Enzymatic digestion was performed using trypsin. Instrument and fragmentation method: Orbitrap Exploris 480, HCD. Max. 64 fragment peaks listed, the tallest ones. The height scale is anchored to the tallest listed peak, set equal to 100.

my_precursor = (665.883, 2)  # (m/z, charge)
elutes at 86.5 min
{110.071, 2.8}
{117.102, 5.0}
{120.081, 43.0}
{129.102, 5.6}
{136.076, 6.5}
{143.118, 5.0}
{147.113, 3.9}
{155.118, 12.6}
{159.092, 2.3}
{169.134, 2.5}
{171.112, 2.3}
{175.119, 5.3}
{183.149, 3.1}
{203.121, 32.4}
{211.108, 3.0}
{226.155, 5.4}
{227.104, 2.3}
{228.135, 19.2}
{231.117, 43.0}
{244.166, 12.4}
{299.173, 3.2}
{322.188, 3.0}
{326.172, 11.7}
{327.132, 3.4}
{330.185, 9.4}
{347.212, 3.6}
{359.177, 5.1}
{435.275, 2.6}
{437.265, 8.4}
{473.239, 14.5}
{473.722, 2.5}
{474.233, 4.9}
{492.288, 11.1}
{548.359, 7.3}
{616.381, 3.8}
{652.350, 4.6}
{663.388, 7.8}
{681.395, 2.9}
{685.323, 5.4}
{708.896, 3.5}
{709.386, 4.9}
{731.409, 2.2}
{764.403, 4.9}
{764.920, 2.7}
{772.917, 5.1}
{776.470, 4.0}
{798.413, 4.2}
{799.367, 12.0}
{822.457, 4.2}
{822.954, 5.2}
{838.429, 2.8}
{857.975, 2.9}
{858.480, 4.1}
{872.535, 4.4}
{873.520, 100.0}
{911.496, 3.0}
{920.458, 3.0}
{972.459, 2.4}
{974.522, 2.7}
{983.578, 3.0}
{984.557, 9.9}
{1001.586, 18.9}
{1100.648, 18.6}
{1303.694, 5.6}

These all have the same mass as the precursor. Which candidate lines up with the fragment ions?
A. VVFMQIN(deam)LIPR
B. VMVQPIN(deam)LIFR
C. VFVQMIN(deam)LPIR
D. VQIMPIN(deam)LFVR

It's B: VMVQPIN(deam)LIFR. Series b and y, matched ions: 1 for A, 12 for B, 1 for C and 2 for D.

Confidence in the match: 99%
Peak labels: y(1) +R 175.119, y(2) +F 322.188, y(3) +I 435.275, y(4) +L 548.359, y(5) +N(deam) 663.388, y(6) +I 776.470, y(7) +P 873.520, y(7)++ 437.265, y(8) +Q 1001.586, y(9) +V 1100.648, b(2) +VM 231.117, b(3) +V 330.185, y(8)-NH3 984.557, a(2) 203.121, int(VQ) 228.135, int(PIN(deam)) 326.172, int(MVQ) 359.177, immonium F 120.081